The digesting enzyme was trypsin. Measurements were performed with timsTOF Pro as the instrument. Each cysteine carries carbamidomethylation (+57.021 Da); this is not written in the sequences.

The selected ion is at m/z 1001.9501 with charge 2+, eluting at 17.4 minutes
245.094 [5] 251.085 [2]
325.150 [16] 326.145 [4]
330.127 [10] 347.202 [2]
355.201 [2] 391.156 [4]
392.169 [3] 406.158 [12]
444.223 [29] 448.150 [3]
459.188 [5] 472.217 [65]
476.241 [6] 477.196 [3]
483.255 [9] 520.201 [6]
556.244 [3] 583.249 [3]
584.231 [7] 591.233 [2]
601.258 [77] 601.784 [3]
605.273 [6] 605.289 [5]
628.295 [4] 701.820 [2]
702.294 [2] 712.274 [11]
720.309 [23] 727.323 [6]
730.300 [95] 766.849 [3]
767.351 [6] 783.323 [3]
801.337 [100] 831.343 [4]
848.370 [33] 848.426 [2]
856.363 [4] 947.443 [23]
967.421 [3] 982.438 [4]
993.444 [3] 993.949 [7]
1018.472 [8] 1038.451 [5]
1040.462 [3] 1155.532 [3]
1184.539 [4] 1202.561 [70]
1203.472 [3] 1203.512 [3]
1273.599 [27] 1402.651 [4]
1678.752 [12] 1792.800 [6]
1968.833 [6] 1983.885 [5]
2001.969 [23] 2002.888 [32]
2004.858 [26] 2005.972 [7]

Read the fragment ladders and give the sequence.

With m/z 1001.9501 and charge 2+, the precursor has a neutral mass of 2001.886 Da.

y series from the C-terminal end, starting value H2O + H+ (19.018):
y? 347.202: +328.184 = unidentified residues
y? 476.241: +129.039 = E
y? 605.289: +129.048 = E
y? 720.309: +115.020 = D
y? 848.370: +128.061 = Q
y? 947.443: +99.073 = V
y? 1018.472: +71.029 = A
y? 1202.561: +184.089 = a gap that may be P + S (this step gives no order)
y? 1273.599: +71.038 = A
y? 1402.651: +129.052 = E
y? 1678.752: +276.101 = a gap that may be E + F (this step gives no order)
y? 1792.800: +114.048 = N
Mass difference, last y ion to MH+: 210.09 = unidentified residues

b ladder as read from the N-terminus, with a proton (1.007) as the base:
b? 325.150: +324.143 = unidentified residues
b? 472.217: +147.067 = F
b? 601.258: +129.041 = E
b? 730.300: +129.042 = E
b? 801.337: +71.037 = A
b? 1155.532: +354.195 = unidentified residues

These singly charged ions give only part of the sequence: [gap 210.09]NFEEA[gap 184.089]AVQDEE[gap 328.184].

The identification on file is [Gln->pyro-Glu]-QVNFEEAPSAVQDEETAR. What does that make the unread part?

210.09: [Gln->pyro-Glu]-QV, 210.100 by calculation
184.089: PS, 184.085 by calculation
328.184: TAR, 328.186 by calculation
The peptide's calculated mass is 2001.892 Da.

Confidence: 0.99
What each peak is:
  347.202 y(3)+
  476.241 y(4)+
  605.289 y(5)+
  720.309 y(6)+
  848.370 y(7)+
  947.443 y(8)+
  1018.472 y(9)+
  1202.561 y(11)+
  601.784 y(11)++
  1273.599 y(12)+
  1402.651 y(13)+
  701.820 y(13)++
  1678.752 y(15)+
  1792.800 y(16)+
  325.150 b(3)+
  472.217 b(4)+
  601.258 b(5)+
  730.300 b(6)+
  801.337 b(7)+
  1155.532 b(11)+
  702.294 y(6)-H2O+
  831.343 y(7)-NH3+
  1184.539 y(11)-H2O+
  628.295 y(12)-H2O++
  583.249 b(5)-H2O+
  584.231 b(5)-NH3+
  783.323 b(7)-H2O+
  967.421 b(9)-H2O+
  1038.451 b(10)-H2O+
  444.223 a(4)+
  993.444 precursor-NH3++
  2002.888 precursor+
  330.127 internal EEA
  406.158 internal FEE
  477.196 internal FEEA
  483.255 internal PSAVQ
  520.201 internal NFEE
  993.949 precursor-NH3++ isotope